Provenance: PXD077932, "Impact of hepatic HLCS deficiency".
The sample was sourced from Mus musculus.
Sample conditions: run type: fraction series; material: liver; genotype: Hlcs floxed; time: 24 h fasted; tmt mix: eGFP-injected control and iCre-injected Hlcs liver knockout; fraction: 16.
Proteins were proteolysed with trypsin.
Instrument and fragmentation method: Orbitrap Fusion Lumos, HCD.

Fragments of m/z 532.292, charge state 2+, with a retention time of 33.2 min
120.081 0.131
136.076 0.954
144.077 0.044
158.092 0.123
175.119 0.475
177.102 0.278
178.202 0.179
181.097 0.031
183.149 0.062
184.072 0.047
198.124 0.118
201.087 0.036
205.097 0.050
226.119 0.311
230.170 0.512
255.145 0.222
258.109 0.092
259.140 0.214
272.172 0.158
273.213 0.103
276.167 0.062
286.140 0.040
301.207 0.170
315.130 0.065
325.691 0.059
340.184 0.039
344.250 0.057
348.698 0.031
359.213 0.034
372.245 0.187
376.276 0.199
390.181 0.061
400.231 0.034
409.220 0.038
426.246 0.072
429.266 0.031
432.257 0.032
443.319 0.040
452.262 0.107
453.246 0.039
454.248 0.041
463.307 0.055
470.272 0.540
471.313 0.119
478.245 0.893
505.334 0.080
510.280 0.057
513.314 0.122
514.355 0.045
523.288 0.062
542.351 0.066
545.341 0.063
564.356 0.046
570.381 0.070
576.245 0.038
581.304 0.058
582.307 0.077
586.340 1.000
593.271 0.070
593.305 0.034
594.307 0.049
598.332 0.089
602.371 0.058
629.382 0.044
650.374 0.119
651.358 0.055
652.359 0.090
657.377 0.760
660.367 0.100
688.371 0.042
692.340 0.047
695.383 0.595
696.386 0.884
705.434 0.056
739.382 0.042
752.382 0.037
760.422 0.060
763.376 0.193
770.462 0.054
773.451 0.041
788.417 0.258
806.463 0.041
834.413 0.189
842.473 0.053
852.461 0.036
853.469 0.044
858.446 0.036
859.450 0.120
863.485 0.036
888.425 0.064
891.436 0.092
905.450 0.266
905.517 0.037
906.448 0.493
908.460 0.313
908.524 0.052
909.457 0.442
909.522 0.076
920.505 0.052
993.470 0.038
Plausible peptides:
1. [TMT6plex]-AAVDAMTR (99%)
Modifications: a TMT 6/10/11-plex tag on the N-terminus
Molecular formula: C41[13C]4H79N12[15N]O14S
Calculated mass: 1062.5695 Da
Explained intensity: 37%
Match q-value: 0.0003
Source protein: Peroxisomal 2,4-dienoyl-CoA reductase [(3E)-enoyl-CoA-producing] (Decr2, Q9WV68)
Residues: 183-190
Protein's organism: Mus musculus
Neutral mass: 1062.569 Da
Assigned peaks: 158.092 -> y1-17 | 175.119 -> y1 | 230.170 -> cleaved tag | 259.140 -> y2-17 | 273.213 -> a1 | 276.167 -> y2 | 286.140 -> int. AVD | 301.207 -> b1 | 344.250 -> a2 | 372.245 -> b2 | 390.181 -> y3-17 | 443.319 -> a3 | 471.313 -> b3 | 478.245 -> y4 | 523.288 -> precursor-18(2+) | 576.245 -> y5-17 | 586.340 -> b4 | 593.271 -> y5 | 629.382 -> a5 | 657.377 -> b5 | 692.340 -> y6 | 760.422 -> a6 | 763.376 -> y7 | 788.417 -> b6